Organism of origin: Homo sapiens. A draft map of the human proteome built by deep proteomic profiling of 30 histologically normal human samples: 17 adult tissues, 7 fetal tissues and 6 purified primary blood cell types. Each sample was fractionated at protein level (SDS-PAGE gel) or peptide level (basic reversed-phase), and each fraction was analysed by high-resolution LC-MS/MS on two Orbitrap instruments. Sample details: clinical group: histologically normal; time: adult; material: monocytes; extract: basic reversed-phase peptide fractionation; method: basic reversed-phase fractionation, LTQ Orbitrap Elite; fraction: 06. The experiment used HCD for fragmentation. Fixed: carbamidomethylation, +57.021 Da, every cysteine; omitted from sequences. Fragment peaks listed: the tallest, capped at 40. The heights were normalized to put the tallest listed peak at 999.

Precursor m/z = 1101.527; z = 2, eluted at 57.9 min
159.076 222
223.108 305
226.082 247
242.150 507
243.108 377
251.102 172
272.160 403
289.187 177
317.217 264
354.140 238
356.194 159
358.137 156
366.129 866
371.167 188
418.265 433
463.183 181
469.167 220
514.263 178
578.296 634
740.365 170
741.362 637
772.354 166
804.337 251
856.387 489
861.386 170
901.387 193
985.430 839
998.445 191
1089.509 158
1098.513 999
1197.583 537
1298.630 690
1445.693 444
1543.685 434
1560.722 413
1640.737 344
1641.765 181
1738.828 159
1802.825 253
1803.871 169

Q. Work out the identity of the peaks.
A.
| m/z | ion |
|---|---|
| 317.217 | y3+ +GLK |
| 418.265 | y4+ +T |
| 578.296 | y5+ +C |
| 741.362 | y6+ +Y |
| 856.387 | y7+ +D |
| 985.430 | y8+ +E |
| 1098.513 | y9+ +I |
| 1197.583 | y10+ +V |
| 1298.630 | y11+ +T |
| 1445.693 | y12+ +F |
| 1560.722 | y13+ +D |
| 1802.825 | y15+ +NQ |
| 159.076 | b2+ +SA |
| 272.160 | b3+ +I |
| 514.263 | b5+ +QN |
| 1543.685 | y13-NH3+ |
| 772.354 | y13-NH3++ |
| 242.150 | IQ internal |
| 243.108 | QN internal |
| 356.194 | IQN internal |
| 358.137 | NQD internal |
| 371.167 | QNQ internal |

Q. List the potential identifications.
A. SAIQNQDFTVIEDYCTGLK
Chance of being right: 0.99
Lower-ranked matches: none close

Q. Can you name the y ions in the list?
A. y3, y4, y5, y6, y7, y8, y9, y10, y11, y12, y13 and y15.

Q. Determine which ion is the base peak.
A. What appears at m/z 1098.513 is y9+, namely the last 9 residues (IEDYCTGLK), charge 1+.

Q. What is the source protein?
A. Dihydropyrimidine dehydrogenase [NADP(+)] (DPYD, Q12882), residues 817 to 835.

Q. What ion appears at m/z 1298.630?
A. Assignment for m/z 1298.630: y11+, i.e. the last 11 residues (TVIEDYCTGLK), charge 1+.